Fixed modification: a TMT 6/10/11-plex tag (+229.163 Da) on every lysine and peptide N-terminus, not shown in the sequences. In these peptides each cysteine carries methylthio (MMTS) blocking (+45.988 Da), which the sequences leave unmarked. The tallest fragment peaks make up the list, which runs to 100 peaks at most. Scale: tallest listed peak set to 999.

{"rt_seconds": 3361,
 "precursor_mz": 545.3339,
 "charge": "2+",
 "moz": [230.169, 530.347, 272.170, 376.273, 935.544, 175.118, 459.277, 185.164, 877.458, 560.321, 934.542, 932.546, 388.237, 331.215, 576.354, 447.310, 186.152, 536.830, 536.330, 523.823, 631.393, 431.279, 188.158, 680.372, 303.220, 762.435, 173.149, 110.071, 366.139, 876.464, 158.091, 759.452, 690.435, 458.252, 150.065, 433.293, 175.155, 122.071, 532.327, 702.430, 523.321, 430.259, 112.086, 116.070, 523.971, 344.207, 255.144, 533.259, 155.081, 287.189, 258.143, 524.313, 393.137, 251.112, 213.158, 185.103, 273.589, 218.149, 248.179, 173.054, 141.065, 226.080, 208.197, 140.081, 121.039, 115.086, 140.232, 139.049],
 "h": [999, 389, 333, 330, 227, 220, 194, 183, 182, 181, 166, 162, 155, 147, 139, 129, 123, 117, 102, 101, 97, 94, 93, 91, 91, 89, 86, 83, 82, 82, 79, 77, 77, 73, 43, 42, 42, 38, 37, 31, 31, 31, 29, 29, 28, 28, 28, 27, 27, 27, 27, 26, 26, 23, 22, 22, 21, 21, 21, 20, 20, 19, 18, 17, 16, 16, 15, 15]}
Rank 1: TGATPGK
ID confidence: very high, 99%
Other candidates: none
Modifications: only the fixed ones; Chemical formula: C42[13C]8H86N10[15N]2O14; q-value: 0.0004; Observed mass: 1088.653 Da
Fragment assignments: 230.169 -> whole tag, 530.347 -> y3, 376.273 -> y1, 459.277 -> b3, 560.321 -> b4, 388.237 -> b2, 331.215 -> b1, 536.830 -> parent-H2O^2+i, 536.330 -> parent-H2O^2, 631.393 -> y4, 431.279 -> a3, 303.220 -> a1, 759.452 -> y6, 433.293 -> y2, 532.327 -> a4, 702.430 -> y5

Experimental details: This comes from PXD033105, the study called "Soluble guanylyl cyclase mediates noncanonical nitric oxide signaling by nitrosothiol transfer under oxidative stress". Species in the dataset: Mus musculus and Rattus norvegicus. The peptides come from proteins digested with trypsin. Data were collected on Q Exactive HF.